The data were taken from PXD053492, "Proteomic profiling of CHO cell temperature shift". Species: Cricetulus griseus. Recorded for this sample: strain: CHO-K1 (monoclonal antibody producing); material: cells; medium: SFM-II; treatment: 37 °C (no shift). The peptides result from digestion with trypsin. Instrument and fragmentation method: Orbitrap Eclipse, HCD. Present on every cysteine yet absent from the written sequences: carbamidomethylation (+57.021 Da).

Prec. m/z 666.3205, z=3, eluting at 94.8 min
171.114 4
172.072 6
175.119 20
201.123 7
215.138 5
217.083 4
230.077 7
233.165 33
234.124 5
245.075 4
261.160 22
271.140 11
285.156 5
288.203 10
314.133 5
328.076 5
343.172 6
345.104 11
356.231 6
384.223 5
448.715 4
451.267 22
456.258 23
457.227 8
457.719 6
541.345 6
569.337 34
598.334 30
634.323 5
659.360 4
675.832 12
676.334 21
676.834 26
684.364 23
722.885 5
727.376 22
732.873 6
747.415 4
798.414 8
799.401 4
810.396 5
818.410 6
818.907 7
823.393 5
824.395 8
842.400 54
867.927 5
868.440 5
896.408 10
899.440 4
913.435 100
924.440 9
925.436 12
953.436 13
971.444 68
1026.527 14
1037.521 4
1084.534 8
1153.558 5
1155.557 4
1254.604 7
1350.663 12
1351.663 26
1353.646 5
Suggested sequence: RGEIIDNDLEDEFYLR
P(correct): 99%
Mods: none
Chemical formula: C87H133N23O31
Calculated mass: 1995.9538 Da
Matched intensity: 62%
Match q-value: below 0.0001
Protein match: Beta-catenin-like protein 1 (Ctnnbl1, G3GXY1)
Location: 469-484
Protein's organism: Cricetulus griseus
Neutral mass: 1995.940 Da
Order not fixed by the main ion series: R1-E3
Matched peaks: {"y1": 175.119, "internal-ED-CO": 217.083, "internal-DN": 230.077, "internal-ED": 245.075, "y2": 288.203, "b3": 343.172, "internal-DND": 345.104, "b8-NH3(2+)": 448.715, "y3": 451.267, "b4": 456.258, "b8(2+)": 457.227, "a5": 541.345, "b5": 569.337, "y4": 598.334, "b6": 684.364, "y5": 727.376, "b7": 798.414, "y13-H2O(2+)": 818.907, "y6-H2O": 824.395, "y6": 842.400, "b8-NH3": 896.408, "b8": 913.435, "y7-H2O": 953.436, "y7": 971.444, "b9": 1026.527, "y8": 1084.534, "b10": 1155.557}